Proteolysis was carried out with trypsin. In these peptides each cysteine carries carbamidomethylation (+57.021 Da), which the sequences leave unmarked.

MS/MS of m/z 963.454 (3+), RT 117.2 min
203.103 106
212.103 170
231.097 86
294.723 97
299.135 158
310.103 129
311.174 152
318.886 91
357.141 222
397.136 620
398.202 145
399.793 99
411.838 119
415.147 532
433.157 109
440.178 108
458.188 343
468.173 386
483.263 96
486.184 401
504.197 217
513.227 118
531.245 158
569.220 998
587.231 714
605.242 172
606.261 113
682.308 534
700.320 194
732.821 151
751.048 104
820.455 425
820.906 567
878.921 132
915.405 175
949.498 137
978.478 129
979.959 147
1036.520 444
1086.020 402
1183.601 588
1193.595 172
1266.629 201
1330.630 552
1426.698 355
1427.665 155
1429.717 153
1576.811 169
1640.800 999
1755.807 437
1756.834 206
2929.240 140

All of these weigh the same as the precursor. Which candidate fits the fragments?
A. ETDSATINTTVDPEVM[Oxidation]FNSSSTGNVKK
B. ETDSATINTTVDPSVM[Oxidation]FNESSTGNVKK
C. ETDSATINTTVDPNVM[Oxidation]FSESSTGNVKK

Answer: C, ETDSATINTTVDPNVM[Oxidation]FSESSTGNVKK.

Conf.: very high, 99%
Identified fragments: 203.10 = a2, 212.10 = PN internal, 231.10 = b2, 311.17 = PNV internal, 415.15 = b4-H2O, 433.16 = b4, 486.18 = b5-H2O, 504.20 = b5, 587.23 = b6-H2O, 605.24 = b6, 700.32 = b7-H2O, 820.46 = y8, 820.91 = y15^2+, 915.41 = b9-H2O, 949.50 = y9, 978.48 = y18^2+, 1036.52 = y10, 1086.02 = y20^2+, 1183.60 = y11, 1266.63 = y12-CH4SO, 1330.63 = y12, 1429.72 = y13, 1576.81 = y15-CH4SO, 1640.80 = y15, 1755.81 = y16